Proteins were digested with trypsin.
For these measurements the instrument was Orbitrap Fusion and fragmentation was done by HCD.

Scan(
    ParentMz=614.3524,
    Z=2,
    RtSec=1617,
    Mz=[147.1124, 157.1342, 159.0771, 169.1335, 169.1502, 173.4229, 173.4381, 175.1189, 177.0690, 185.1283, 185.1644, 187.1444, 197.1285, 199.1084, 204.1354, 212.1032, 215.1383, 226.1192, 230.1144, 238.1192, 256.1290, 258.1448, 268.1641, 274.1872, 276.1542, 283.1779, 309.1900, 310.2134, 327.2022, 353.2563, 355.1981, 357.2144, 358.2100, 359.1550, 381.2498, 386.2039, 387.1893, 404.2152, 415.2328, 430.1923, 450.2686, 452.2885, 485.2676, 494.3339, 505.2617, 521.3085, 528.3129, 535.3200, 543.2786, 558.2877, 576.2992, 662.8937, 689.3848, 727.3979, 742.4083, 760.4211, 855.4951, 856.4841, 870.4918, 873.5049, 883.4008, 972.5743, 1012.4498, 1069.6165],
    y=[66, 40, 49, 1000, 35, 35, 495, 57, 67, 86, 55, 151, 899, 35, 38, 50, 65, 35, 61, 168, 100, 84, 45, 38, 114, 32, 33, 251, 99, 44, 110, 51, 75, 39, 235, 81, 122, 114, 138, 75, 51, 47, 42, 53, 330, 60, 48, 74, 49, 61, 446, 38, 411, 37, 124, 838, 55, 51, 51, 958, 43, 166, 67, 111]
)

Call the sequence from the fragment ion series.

Converting the precursor at m/z 614.3524 (2+) to neutral mass gives 1226.690 Da.

Reading from the C-terminal end, the y series starts at water plus a proton (19.018):
y1 147.1124: +128.0946 = K
y2 276.1542: +129.0418 = E
y3 404.2152: +128.0610 = Q
y4 505.2617: +101.0465 = T
y5 576.2992: +71.0375 = A
y6 689.3848: +113.0856 = L/I
y7 760.4211: +71.0363 = A
y8 873.5049: +113.0838 = L/I
y9 972.5743: +99.0694 = V
y10 1069.6165: +97.0422 = P
Final y -> MH+: 158.08 = perhaps A + S, or G + T (order unknown)

Starting from a proton (1.007), the b series reads from the N-terminus:
b2 159.0771: +158.0698 = perhaps A + S, or G + T (order unknown)
b3 256.1290: +97.0519 = P
b4 355.1981: +99.0691 = V

Combined: [158.0698 Da]PVLALATQEK. These steps give only the mass of each gap. Mass does not tell L from I, so L stands for either.

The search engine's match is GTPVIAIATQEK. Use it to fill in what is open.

158.0698 = GT (calculated 158.069)
Calculated mass 1226.687 Da; observed 1226.690 Da.

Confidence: high, 99%
Annotation:
- 169.1335: int. PV-28
- 873.5049: y8
- 197.1285: int. PV
- 760.4211: y7
- 576.2992: y5
- 689.3848: y6
- 505.2617: y4
- 310.2134: int. PVI
- 381.2498: int. PVIA
- 238.1192: b3-18
- 972.5743: y9
- 742.4083: y7-18
- 387.1893: y3-17
- 276.1542: y2
- 404.2152: y3
- 1069.6165: y10
- 355.1981: b4
- 256.1290: b3
- 327.2022: a4
- 185.1283: int. IA
- 258.1448: y2-18
- 386.2039: y3-18
- 430.1923: int. ATQE
- 535.3200: y10^2
- 147.1124: y1
- 558.2877: y5-18
- 230.1144: int. TQ
- 521.3085: b6-18
- 855.4951: y8-18
- 494.3339: int. PVIAI
- 450.2686: b5-18
- 357.2144: int. AIAT
- 856.4841: y8-17
- 212.1032: int. TQ-18
- 159.0771: b2
- 157.1342: int. IA-28
- 359.1550: int. TQE
- 199.1084: int. TP